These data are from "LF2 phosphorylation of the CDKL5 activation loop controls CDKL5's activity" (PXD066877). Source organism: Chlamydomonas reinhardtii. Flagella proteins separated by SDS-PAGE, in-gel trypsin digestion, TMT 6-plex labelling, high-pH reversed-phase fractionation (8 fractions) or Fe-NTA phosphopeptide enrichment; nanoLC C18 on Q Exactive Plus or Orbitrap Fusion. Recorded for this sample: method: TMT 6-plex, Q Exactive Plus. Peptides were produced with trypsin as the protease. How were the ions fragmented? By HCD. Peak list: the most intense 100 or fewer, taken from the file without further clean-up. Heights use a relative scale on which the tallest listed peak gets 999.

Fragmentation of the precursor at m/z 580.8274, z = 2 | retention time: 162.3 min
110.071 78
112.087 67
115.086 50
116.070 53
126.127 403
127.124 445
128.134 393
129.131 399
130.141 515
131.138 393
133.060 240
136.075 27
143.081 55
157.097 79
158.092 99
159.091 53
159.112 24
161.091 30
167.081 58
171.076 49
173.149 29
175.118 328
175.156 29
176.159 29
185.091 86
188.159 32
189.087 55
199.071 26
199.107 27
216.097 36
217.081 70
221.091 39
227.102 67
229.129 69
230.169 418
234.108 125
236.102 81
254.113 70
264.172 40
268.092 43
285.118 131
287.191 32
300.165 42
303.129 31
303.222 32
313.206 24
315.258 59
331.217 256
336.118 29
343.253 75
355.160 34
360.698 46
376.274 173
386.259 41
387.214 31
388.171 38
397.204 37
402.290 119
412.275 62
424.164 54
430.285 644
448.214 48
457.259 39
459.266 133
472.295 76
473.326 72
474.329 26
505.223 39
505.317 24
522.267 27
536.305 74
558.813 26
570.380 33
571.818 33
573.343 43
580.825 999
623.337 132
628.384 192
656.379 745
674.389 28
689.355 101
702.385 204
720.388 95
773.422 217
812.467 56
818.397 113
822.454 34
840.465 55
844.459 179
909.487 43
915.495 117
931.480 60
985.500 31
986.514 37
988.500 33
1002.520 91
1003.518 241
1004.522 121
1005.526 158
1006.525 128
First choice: [TMT6plex]-LETEAAAAR, almost certain
Elemental formula: C46[13C]4H86N13[15N]O17
Error: +0.2 ppm
Explained intensity: 49%
Bonds covered: 8 of 8
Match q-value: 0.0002
Protein's organism: Chlamydomonas reinhardtii
Stretches of unproven order: none
Annotated peaks: 175.118 is y1, 459.266 is y5, 689.355 is y7, 818.397 is y8, 343.253 is b1, 472.295 is b2, 573.343 is b3, 702.385 is b4, 773.422 is b5, 844.459 is b6, 915.495 is b7, 158.092 is y1-17, 229.129 is y2-17, 300.165 is y3-17, 315.258 is a1, 674.389 is a4, 571.818 is prec-18(2+), 580.825 is prec(2+), 112.087 is immonium R-17, 230.169 is cleaved tag, 126.127 is reporter, 127.124 is reporter, 128.134 is reporter, 129.131 is reporter, 130.141 is reporter, 131.138 is reporter